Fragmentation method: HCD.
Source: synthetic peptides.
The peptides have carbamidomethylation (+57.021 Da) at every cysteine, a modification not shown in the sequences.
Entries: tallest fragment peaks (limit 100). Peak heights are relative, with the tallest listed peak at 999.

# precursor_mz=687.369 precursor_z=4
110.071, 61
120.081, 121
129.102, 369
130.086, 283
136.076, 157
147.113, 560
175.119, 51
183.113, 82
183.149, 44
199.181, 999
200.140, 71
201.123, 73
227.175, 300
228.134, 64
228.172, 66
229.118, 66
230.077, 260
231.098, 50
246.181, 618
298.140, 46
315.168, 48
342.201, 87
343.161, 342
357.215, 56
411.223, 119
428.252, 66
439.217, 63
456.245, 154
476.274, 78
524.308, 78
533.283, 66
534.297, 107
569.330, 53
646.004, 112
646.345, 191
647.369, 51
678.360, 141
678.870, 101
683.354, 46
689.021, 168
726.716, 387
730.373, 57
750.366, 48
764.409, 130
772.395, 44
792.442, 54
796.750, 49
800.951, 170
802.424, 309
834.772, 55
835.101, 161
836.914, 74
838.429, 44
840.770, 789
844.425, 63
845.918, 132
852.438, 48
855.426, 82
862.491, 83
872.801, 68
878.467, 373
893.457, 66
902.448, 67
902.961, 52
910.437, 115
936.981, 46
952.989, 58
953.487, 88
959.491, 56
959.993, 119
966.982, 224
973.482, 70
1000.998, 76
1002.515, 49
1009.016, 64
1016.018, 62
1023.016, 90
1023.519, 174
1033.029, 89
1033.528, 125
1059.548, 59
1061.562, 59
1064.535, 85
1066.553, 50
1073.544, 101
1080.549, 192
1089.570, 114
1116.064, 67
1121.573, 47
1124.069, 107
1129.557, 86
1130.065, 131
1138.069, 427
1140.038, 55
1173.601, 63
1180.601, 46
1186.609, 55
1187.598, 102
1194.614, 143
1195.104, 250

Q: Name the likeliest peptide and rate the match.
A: ILDNLLEGYDNRLRPGFGGAVTEVK
Reliability: 99%
Also possible: none in contention

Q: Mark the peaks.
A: 120.081 [immonium F]; 129.102 [y1-H2O+]; 130.086 [y1-NH3+]; 136.076 [immonium Y]; 147.113 [y1+]; 183.113 [internal-VT-H2O]; 199.181 [a2+]; 200.140 [internal-NL-CO]; 201.123 [internal-VT]; 227.175 [b2+]; 228.134 [internal-NL]; 228.172 [y2-H2O+]; 229.118 [internal-LD]; 230.077 [internal-DN]; 231.098 [internal-TE]; 246.181 [y2+]; 342.201 [b3+]; 343.161 [internal-LDN]; 357.215 [y3-H2O+]; 428.252 [a4+]; 439.217 [b4-NH3+]; 456.245 [b4+]; 476.274 [y4+]; 534.297 [y15+++]; 569.330 [b5+]; 646.004 [y18+++]; 646.345 [y18+++ iso1]; 689.021 [y19+++]; 726.716 [y20+++]; 764.409 [y21+++]; 792.442 [y15-NH3++]; 800.951 [y15++]; 802.424 [y22+++]; 840.770 [y23+++]; 878.467 [y24+++]; 959.993 [y18-NH3++]; 1033.029 [y19++]; 1033.528 [y19++ iso1]; 1061.562 [y11+]; 1089.570 [y20++]; 1194.614 [y22-NH3++]

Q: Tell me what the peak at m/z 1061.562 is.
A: At m/z 1061.562 the ion is y11+, which denotes the last 11 residues (PGFGGAVTEVK), charge 1+.

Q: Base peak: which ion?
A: The signal at m/z 199.181 is annotated a2+: the first 2 residues (IL), charge 1+, minus CO.